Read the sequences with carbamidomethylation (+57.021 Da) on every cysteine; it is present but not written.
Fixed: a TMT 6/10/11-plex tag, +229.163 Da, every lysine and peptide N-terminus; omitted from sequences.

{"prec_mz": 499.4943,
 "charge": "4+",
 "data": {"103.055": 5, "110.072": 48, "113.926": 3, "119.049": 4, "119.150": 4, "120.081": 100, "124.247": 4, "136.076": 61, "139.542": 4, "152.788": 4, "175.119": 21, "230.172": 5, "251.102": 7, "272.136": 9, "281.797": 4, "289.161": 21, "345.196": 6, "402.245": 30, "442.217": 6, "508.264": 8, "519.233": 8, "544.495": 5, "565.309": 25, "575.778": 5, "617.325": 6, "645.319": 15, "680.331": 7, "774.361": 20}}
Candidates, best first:
#1 DYHEHGSLFDYLNR [0.99]
Modified residues: only the fixed ones
Formula: C87[13C]4H128N23[15N]O27
Precursor mass error: -0.2 ppm
Matched intensity: 88%
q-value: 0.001
Neutral mass: 1993.948 Da
Termini: one end was not made by the enzyme
Order taken from the database: H5-F9
Fragment ions:
- 175.119: y(1) +R
- 289.161: y(2) +N
- 402.245: y(3) +L
- 565.309: y(4) +Y
- 680.331: y(5) +D
- 345.196: b(1) +D
- 508.264: b(2) +Y
- 645.319: b(3) +H
- 774.361: b(4) +E
- 272.136: y(2)-NH3
- 519.233: b(7)-H2O++
- 575.778: b(8)-H2O++
- 617.325: a(3)
- 110.072: H immonium
- 120.081: F immonium
- 136.076: Y immonium

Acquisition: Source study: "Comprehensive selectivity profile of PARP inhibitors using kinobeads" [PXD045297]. In terms of species, the sample is from Homo sapiens. Sample conditions: material: lysate mix of HEK293, K-562, HepG2 cells and placenta; method: kinobeads pull-down, TMT labelled. The digest was prepared with trypsin.